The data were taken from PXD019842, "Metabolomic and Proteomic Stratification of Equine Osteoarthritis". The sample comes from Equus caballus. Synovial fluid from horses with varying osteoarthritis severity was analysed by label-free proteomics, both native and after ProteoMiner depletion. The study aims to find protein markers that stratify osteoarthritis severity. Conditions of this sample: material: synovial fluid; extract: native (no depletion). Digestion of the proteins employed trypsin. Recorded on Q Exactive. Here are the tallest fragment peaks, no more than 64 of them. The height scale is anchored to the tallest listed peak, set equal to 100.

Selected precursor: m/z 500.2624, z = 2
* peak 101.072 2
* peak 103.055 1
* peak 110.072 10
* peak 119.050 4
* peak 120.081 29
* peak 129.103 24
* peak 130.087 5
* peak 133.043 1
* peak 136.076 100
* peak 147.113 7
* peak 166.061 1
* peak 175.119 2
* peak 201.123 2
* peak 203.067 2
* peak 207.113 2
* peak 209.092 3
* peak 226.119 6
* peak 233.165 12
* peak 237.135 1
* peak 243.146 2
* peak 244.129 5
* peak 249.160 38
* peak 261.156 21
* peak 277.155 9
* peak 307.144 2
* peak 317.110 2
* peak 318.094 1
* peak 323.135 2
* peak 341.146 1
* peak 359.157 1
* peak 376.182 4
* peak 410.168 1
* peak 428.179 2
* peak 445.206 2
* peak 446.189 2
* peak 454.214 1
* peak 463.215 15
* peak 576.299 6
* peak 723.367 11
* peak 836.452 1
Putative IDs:
* YLFLSDNK: 99%
Formula: C47H70N10O14; Mass error: +2.9 ppm; Intensity explained: 84%; Bonds covered: 7 of 7; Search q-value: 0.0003; Source protein: Leucine rich alpha-2-glycoprotein 1 (LRG1, A0A9L0T558); Residues: 335-342
Ion assignments:
  120.081 Imm-F
  129.103 y1-H2O
  130.087 y1-NH3
  136.076 Imm-Y
  147.113 y1
  201.123 int. LS
  203.067 int. SD
  243.146 y2-H2O
  244.129 y2-NH3
  249.160 a2
  261.156 y2
  277.155 b2
  317.110 int. SDN
  359.157 y3-NH3
  376.182 y3
  445.206 y4-H2O
  446.189 y4-NH3
  463.215 y4
  576.299 y5
  723.367 y6
  836.452 y7